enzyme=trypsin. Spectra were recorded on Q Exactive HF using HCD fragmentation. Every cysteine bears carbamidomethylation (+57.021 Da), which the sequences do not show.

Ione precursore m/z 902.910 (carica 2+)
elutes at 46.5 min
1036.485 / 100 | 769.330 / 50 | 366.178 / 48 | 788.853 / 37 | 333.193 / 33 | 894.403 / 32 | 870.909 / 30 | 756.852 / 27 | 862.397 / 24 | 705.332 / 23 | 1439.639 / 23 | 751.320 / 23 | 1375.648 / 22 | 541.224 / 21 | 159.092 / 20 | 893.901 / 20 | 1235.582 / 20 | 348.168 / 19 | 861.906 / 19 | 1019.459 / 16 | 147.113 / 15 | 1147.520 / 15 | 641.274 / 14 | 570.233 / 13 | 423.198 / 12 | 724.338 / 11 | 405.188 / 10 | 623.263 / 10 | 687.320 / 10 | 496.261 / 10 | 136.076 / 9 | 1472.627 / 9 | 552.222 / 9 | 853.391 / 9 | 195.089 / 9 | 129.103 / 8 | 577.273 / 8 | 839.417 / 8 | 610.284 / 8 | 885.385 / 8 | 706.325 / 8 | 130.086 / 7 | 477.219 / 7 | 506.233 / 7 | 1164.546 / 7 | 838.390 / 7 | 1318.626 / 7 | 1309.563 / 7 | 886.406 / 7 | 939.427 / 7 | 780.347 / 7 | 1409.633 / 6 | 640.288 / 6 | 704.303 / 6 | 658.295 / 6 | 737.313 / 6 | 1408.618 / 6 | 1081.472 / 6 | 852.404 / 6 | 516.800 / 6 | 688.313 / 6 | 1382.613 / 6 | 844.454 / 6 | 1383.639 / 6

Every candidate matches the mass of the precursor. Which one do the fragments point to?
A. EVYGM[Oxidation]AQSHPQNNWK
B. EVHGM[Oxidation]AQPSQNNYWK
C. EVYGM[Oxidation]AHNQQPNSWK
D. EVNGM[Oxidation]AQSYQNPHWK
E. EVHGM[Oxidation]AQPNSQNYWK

B - EVHGM[Oxidation]AQPSQNNYWK. The b and y ions that match come to 5 for A, 22 for B, 5 for C, 5 for D and 18 for E.

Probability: 0.99
Fragment assignments: 129.103: y1-H2O, 130.086: y1-NH3, 136.076: Y immonium, 147.113: y1, 159.092: W immonium, 195.089: HG internal, 333.193: y2, 348.168: b3-H2O, 366.178: b3, 405.188: b4-H2O, 423.198: b4, 477.219: b9++, 496.261: y3, 506.233: b5-CH4SO, 552.222: b5-H2O, 570.233: b5, 577.273: b6-CH4SO, 623.263: b6-H2O, 641.274: b6, 704.303: PSQNNY internal, 705.332: b7-CH4SO, 724.338: y5, 751.320: b7-H2O, 756.852: y13-CH4SO++, 769.330: b7, 780.347: y13-NH3++, 788.853: y13++, 838.390: y14++, 852.404: y6, 870.909: parent-CH4SO++, 893.901: parent-H2O++, 894.403: parent-NH3++, 939.427: y7, 1019.459: y8-NH3, 1036.485: y8, 1081.472: b10, 1147.520: y9-NH3, 1164.546: y9, 1235.582: y10, 1309.563: b12, 1318.626: y11-CH4SO, 1375.648: y12-CH4SO, 1382.613: y11, 1408.618: b13-CH4SO, 1409.633: b13-CH4SO isotope, 1439.639: y12, 1472.627: b13